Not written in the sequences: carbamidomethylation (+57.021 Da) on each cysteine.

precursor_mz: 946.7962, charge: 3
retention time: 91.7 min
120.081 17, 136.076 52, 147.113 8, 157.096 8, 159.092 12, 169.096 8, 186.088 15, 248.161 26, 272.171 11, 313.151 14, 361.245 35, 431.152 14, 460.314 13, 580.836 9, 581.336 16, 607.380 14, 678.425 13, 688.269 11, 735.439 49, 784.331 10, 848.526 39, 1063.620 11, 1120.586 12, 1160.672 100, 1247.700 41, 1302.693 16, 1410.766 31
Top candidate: GSNGDAWLEANGQQYSPSQIGAFVLTK
Confidence: 99%
Formula: C125H188N34O42
Theoretical neutral mass: 2837.3620 Da
Backbone bonds with an ion: 14 of 26
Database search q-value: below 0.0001
Protein: Heat shock 70 kDa protein, mitochondrial (LOC101244620, A0A3Q7FBU5)
Taxon: Solanum lycopersicum
Order not shown by the fragments: G1-D5, A6-W7, L8-Q14, S18-Q19
Interpreted peaks: y1 147.113, y2 248.161, y3 361.245, y4 460.314, y5 607.380, y6 678.425, y7 735.439, y8 848.526, y10 1063.620, y11 1160.672, y11(2+) 580.836, y12 1247.700, y13 1410.766, b5 431.152, b7 688.269, b8-NH3 784.331, internal-AN 186.088, internal-PSQ 313.151, F immonium 120.081, Y immonium 136.076, W immonium 159.092

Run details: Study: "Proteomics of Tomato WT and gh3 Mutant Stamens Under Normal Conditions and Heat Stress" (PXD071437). Sample organism: Solanum lycopersicum. The proteins underwent trypsin digestion. Recorded on Q Exactive.